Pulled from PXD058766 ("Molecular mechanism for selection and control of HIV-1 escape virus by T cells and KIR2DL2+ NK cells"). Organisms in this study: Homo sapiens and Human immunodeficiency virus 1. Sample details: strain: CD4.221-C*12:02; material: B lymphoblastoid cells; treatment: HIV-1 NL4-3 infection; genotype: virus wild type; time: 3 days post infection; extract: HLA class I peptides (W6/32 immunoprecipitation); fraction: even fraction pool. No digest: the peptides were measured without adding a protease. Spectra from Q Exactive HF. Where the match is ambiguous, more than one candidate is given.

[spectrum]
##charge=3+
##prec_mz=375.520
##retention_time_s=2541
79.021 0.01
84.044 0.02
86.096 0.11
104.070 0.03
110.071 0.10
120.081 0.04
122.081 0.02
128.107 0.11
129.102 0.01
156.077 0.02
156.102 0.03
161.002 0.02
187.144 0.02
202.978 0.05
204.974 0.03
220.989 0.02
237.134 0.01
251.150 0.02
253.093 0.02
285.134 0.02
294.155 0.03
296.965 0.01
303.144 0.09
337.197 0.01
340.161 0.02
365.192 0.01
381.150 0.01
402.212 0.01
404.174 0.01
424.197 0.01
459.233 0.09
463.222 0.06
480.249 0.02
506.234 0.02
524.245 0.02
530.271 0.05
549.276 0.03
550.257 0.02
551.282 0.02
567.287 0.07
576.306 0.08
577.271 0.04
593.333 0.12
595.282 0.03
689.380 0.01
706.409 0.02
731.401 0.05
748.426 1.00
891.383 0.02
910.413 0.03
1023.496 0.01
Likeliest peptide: TIHDGAAGVHF
Est. probability: 99%
Mods: none
Theoretical neutral mass: 1123.5411 Da
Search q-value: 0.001
From protein: Heterogeneous nuclear ribonucleoprotein F (HNRNPF, P52597)
Observed mass: 1123.538 Da
Residues whose order the peaks leave open: H3-G5, H10-F11
Assigned peaks:
* 86.096 = imm. L/I
* 110.071 = imm. H
* 303.144 = y2
* 459.233 = y4
* 567.287 = a6
* 530.271 = y5
* 120.081 = imm. F
* 577.271 = b6-H2O
* 294.155 = GVH internal
* 910.413 = y9
* 595.282 = b6
* 506.234 = b5-H2O
* 187.144 = a2
* 524.245 = b5
* 285.134 = y2-H2O
* 365.192 = AGVH internal
* 381.150 = HDGA internal
* 402.212 = y3
* 1023.496 = y10